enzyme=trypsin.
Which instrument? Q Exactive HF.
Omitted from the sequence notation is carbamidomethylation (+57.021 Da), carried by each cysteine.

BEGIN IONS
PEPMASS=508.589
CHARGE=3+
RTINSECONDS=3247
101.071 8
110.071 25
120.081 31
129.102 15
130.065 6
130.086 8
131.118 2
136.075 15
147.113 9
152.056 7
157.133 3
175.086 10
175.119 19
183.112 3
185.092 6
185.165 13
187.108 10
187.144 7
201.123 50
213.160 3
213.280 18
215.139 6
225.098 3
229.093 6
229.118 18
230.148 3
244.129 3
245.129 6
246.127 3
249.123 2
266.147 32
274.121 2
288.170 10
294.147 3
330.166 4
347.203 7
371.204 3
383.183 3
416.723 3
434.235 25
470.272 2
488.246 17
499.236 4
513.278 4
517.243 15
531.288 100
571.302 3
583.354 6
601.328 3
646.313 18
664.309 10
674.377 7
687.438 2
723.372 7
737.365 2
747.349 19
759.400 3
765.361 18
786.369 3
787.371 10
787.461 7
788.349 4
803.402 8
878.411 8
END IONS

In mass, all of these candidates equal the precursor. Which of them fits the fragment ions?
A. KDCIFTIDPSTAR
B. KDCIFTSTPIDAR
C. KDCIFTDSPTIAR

Select A (KDCIFTIDPSTAR). Matching b and y ions: 12 for A, 7 for B and 7 for C.

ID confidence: secure
Ion assignments: y5 at 531.288 | internal ID-CO at 201.123 | y5^2 at 266.147 | imm(F) at 120.081 | y4 at 434.235 | b6-H2O at 747.349 | y1 at 175.119 | y6 at 646.313 | b6 at 765.361 | internal ID at 229.118 | b4 at 517.243 | b5 at 664.309 | internal TI-CO at 187.144 | y3 at 347.203 | internal PS at 185.092 | internal TI at 215.139 | internal TID at 330.166 | b4-H2O at 499.236 | y5-H2O at 513.278 | b2 at 244.129 | y7 at 759.400 | b6^2 at 383.183 | internal CI-CO at 246.127 | a6 at 737.365 | internal FT at 249.123 | internal CI at 274.121